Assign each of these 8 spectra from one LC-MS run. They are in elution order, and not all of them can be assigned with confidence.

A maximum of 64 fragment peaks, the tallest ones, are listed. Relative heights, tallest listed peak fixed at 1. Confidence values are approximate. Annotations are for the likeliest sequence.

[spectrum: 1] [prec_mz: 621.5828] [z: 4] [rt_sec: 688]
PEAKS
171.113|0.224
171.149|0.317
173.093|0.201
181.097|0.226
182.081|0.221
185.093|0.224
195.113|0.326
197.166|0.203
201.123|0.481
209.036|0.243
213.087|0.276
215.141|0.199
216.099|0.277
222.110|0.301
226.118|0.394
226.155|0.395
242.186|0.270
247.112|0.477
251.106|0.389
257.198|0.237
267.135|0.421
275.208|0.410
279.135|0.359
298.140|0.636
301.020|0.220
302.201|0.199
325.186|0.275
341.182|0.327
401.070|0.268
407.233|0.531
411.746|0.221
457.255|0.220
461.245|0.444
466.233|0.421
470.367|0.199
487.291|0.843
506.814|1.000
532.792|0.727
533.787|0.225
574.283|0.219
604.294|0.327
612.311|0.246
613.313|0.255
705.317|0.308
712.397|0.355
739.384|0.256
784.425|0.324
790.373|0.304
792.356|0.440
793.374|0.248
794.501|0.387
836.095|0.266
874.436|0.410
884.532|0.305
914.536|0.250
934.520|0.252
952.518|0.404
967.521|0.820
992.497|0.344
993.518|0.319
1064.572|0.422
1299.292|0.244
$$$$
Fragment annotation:
y2 +KK	275.208
y4 +PD	487.291
y6 +PQ	712.397
y9 +PSA	967.521
y10 +P	1064.572
y10²⁺	532.792
b7	784.425
b9 +PA	952.518
y2-H2O	257.198
a2	201.123
PAE internal	298.140
PDK internal	341.182
PAPAE internal	466.233
Proposed sequence: EVKKSPDPAPAEPAPPSAPQPDKK at M+2
Match confidence: high, 90%
PTMs: none
Observed mass: 2482.302 Da (M+2 peak)

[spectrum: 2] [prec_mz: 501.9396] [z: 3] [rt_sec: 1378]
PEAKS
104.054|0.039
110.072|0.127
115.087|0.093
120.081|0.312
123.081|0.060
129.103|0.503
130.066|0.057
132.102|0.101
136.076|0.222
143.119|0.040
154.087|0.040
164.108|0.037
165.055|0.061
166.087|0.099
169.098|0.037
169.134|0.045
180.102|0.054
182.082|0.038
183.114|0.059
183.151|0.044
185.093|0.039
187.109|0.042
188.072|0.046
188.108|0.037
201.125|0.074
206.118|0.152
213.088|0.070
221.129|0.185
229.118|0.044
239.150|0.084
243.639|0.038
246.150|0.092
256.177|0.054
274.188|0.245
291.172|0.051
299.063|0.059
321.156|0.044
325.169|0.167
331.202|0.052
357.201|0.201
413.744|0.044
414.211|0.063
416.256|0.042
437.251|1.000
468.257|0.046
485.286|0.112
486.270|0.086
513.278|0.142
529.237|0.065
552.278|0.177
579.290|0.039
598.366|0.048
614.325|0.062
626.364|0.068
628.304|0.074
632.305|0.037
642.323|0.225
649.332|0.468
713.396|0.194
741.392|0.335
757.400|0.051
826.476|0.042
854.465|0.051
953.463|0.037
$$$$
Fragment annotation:
y1 +Y	182.082
y3 +VR	437.251
y4 +D	552.278
y5 +P	649.332
y5²⁺	325.169
b2 +LD	229.118
b4 +QR	513.278
b5 +E	642.323
b6 +V	741.392
y2-NH3	321.156
y5-NH3	632.305
a2	201.125
a4	485.286
a5	614.325
a6	713.396
PD-CO internal	185.093
PD internal	213.088
VR internal	256.177
QRE internal	414.211
PDVR internal	468.257
DQRE internal	529.237
immonium Y	136.076
Proposed sequence: LDQREVLPDVRY at M+1
Match confidence: very high, 99%
PTMs: none
Observed mass: 1502.797 Da (M+1 peak)

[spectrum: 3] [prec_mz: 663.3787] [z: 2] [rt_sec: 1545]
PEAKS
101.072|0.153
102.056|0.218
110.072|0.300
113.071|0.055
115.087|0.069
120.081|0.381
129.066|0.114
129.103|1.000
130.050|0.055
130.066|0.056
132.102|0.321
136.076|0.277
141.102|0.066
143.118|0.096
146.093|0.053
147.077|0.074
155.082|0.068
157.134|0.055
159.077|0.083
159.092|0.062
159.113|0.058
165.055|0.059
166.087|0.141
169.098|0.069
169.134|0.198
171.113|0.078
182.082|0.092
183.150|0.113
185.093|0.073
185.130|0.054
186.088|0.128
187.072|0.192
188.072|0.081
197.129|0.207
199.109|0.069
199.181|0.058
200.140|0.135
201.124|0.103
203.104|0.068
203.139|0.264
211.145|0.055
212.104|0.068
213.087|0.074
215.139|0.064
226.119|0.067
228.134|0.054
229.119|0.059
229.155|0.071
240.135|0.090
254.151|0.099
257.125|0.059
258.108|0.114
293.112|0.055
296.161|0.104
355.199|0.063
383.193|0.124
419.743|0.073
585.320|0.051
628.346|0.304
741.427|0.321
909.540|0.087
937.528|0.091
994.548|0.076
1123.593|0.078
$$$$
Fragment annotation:
y1 +L	132.102
y2 +A	203.139
y6	585.320
b2 +TG	159.077
b6	628.346
b7 +I	741.427
b8²⁺ +P	419.743
b11 +VGE	1123.593
y2-H2O	185.130
immonium E	102.056
Proposed sequence: TGRIAEIPVGEAL
Match confidence: very high, 99%
PTMs: none
Observed mass: 1324.743 Da

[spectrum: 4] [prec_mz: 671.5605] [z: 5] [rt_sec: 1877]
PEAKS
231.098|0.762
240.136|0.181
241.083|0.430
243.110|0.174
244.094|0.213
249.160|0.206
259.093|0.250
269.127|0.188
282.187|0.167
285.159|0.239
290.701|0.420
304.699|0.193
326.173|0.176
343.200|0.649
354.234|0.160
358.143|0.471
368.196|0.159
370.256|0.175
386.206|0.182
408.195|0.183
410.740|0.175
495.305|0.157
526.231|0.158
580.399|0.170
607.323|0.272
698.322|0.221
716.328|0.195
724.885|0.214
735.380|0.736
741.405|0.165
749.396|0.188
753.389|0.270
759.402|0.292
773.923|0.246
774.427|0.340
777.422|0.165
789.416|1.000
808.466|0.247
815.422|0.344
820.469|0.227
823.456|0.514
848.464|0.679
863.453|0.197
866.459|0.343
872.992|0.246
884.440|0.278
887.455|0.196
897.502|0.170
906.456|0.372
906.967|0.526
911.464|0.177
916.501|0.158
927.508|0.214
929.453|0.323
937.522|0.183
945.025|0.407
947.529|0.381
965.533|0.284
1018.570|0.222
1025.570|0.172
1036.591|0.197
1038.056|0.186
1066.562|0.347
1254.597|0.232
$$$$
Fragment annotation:
y4	408.195
y7 +KNV	749.396
y14²⁺	773.923
y15²⁺ +V	823.456
y16²⁺ +V	872.992
y17²⁺ +S	916.501
y18²⁺ +G	945.025
y20²⁺ +GE	1038.056
y21²⁺ +G	1066.562
b2 +EE	259.093
b6	753.389
b7 +I	866.459
b8 +V	965.533
b9 +A	1036.591
b2-H2O	241.083
b5-H2O	607.323
b6-H2O	735.380
b6-H2O²⁺	368.196
b7-H2O	848.464
b8-H2O	947.529
b9-H2O	1018.570
a2	231.098
NAG internal	243.110
GGE internal	244.094
VAN internal	285.159
GSVV internal	343.200
PIRQ internal	495.305
y14²⁺ 13C	774.427
Proposed sequence: EEPIRQIVANAGGEGSVVVEKVRADKNVNAGF at M+1
Match confidence: high, 90%
PTMs: none
Observed mass: 3352.766 Da (M+1 peak)

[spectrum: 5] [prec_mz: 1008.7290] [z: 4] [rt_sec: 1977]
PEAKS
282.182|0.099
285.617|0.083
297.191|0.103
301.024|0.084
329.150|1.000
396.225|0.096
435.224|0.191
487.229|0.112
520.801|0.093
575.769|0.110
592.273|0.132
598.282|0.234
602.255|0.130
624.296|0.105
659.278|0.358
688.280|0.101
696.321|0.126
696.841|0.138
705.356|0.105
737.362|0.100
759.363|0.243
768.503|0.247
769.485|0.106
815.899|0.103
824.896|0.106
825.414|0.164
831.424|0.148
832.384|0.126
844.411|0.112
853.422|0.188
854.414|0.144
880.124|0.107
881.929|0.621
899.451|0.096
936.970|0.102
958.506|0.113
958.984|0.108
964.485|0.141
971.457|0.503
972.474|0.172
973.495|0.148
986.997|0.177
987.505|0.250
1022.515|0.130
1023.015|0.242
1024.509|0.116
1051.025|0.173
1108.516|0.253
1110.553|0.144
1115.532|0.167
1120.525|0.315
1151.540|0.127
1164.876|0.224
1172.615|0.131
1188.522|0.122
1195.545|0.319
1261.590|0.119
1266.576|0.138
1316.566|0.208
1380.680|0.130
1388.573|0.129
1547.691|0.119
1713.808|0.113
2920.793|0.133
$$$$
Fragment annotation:
y2 +FY	329.150
b4	487.229
b6 +GD	659.278
b9 +LAQ	971.457
b10 +H	1108.516
b11 +S	1195.545
b11²⁺	598.282
b16²⁺	824.896
b17²⁺ +G	853.422
b18²⁺ +G	881.929
b20²⁺ +PI	986.997
b21²⁺ +A	1022.515
b22²⁺ +G	1051.025
b15-H2O²⁺	759.363
b16-H2O²⁺	815.899
b17-H2O²⁺	844.411
PIA internal	282.182
b20²⁺ 13C	987.505
b21²⁺ 13C	1023.015
Proposed sequence: RNSEGDLAQHSPVGSLGGPIAGAATN[Deamidated]GQDGSRDADMVIFY
Match confidence: moderate, 80%
Observed mass: 4030.887 Da

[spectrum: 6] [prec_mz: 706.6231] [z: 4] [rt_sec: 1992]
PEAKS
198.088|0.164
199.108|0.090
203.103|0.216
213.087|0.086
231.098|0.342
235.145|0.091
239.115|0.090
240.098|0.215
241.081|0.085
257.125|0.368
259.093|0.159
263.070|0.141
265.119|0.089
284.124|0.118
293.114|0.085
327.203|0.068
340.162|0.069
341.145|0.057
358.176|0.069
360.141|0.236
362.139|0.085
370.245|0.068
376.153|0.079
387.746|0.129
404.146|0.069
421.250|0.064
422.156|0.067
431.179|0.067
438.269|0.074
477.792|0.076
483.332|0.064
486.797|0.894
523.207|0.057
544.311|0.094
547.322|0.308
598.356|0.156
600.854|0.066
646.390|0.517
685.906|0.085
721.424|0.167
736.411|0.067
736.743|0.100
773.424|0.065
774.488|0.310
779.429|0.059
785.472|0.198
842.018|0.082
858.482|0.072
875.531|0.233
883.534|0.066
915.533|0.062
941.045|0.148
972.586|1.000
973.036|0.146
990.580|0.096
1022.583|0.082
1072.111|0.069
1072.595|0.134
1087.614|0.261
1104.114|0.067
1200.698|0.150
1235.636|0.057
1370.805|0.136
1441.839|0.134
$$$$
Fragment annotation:
y5	547.322
y6 +V	646.390
y7 +K	774.488
y7²⁺	387.746
y8 +T	875.531
y8²⁺	438.269
y9 +P	972.586
y9²⁺	486.797
y10 +D	1087.614
y10²⁺	544.311
y11 +I	1200.698
y11²⁺	600.854
y13 +GI	1370.805
y13²⁺	685.906
y14 +A	1441.839
y14²⁺	721.424
y15²⁺ +K	785.472
y16²⁺ +I	842.018
y17²⁺ +M[Oxidation]	915.533
y19²⁺ +VD	1022.583
y20²⁺ +Y	1104.114
y20³⁺	736.411
y21³⁺ +E	779.429
b3 +NAA	257.125
b4 +T	358.176
y9-H2O²⁺	477.792
y17-CH4SO²⁺	883.534
y19-CH4SO²⁺	990.580
y20-CH4SO²⁺	1072.111
b3-H2O	239.115
b3-NH3	240.098
b4-H2O	340.162
b4-NH3	341.145
PT internal	199.108
TE-CO internal	203.103
DP internal	213.087
TE internal	231.098
EE-H2O internal	241.081
EE internal	259.093
DM[Oxidation] internal	263.070
EY-CO internal	265.119
EY internal	293.114
PTK internal	327.203
TEE internal	360.141
VDM[Oxidation] internal	362.139
IKAG internal	370.245
DM[Oxidation]I internal	376.153
EEY-H2O internal	404.146
EEY internal	422.156
ATEE internal	431.179
TEEY internal	523.207
y20³⁺ 13C	736.743
Proposed sequence: NAATEEYVDM[Oxidation]IKAGIIDPTKVSRTAL at M+1
Match confidence: very high, 99%
PTMs: oxidation on M10
Observed mass: 2822.463 Da (M+1 peak)

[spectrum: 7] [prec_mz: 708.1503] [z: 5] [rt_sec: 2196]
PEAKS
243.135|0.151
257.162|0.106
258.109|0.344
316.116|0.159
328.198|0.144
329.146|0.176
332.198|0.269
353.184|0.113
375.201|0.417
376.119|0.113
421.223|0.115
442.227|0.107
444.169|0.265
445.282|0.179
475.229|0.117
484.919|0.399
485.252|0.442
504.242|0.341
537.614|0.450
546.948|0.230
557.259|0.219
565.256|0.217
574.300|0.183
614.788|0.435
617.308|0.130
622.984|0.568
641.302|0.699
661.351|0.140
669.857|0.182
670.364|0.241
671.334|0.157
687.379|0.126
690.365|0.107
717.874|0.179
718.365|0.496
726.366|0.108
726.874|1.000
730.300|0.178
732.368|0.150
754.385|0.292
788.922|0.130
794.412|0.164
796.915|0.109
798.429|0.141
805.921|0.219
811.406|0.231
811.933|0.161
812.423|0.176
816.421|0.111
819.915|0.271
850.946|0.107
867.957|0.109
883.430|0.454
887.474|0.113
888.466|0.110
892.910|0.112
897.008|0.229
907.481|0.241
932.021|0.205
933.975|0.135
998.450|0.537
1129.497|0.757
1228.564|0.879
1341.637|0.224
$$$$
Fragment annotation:
y3 +ARE	375.201
y4 +E	504.242
y5 +H	641.302
y6 +I	754.385
y7 +E	883.430
y8 +D	998.450
y9 +M	1129.497
y9²⁺	565.256
y10 +V	1228.564
y10²⁺	614.788
y11 +I	1341.637
y11²⁺	671.334
y15²⁺	892.910
b7²⁺	421.223
b12²⁺	669.857
b13²⁺ +N	726.874
b13³⁺	484.919
b14²⁺ +W	819.915
b14³⁺	546.948
b16²⁺ +LD	933.975
b16³⁺	622.984
b19³⁺ +AEQ	732.368
b13-H2O²⁺	717.874
b13-NH3²⁺	718.365
b14-NH3²⁺	811.406
EI internal	243.135
EQ internal	258.109
DAE internal	316.116
AEQ internal	329.146
MDE internal	376.119
b13³⁺ 13C	485.252
b12²⁺ 13C	670.364
Proposed sequence: EARGRRDGQALQNWLDAEQIVMDEIHEARE at M+1
Match confidence: very high, 98%
PTMs: none
Observed mass: 3535.715 Da (M+1 peak)

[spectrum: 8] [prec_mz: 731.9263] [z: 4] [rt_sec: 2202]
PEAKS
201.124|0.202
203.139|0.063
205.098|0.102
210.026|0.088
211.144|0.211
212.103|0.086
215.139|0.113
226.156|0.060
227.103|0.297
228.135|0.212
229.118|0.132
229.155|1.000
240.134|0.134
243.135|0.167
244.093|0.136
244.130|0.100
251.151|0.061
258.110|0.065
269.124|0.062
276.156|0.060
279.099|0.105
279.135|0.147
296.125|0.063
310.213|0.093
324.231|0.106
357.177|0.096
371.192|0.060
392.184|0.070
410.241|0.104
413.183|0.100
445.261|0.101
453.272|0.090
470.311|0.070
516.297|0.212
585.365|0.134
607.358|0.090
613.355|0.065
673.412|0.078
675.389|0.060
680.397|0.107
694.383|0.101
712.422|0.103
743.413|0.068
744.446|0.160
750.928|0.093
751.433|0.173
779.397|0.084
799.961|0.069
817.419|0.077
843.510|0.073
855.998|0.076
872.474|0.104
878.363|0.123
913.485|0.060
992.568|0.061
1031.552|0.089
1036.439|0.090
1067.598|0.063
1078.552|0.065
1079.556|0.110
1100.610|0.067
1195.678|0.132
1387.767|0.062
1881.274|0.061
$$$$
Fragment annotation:
y2 +PL	229.155
y6	673.412
y7 +A	744.446
y8 +V	843.510
y10 +EQ	1100.610
y11²⁺ +L	607.358
y13²⁺ +PI	712.422
y18³⁺	675.389
b2 +IN	228.135
b3 +E	357.177
b4²⁺ +K	243.135
b5 +K	613.355
b9	1031.552
b12 +KDL	1387.767
b12²⁺	694.383
b13²⁺ +L	750.928
b15²⁺ +PI	855.998
y2-H2O	211.144
y11-H2O	1195.678
LLP internal	324.231
LEQ internal	371.192
KMGK internal	445.261
PILE internal	453.272
PILEQV internal	680.397
b13²⁺ 13C	751.433
Proposed sequence: INEKKISSMKDLLPILEQVAKMGKPL at M+1
Match confidence: very high, 99%
PTMs: none
Observed mass: 2923.676 Da (M+1 peak)

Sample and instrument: The origin of the sample is Nitrospira moscoviensis. Sample details: strain: M-1; genome: NZ_CP011801.1; material: cells; medium: NOB mineral salts medium with nitrite; setting: membrane bioreactor, steady state; extract: membrane protein fraction (DDM solubilised). Peptides were generated by digestion with chymotrypsin. The instrument was Q Exactive.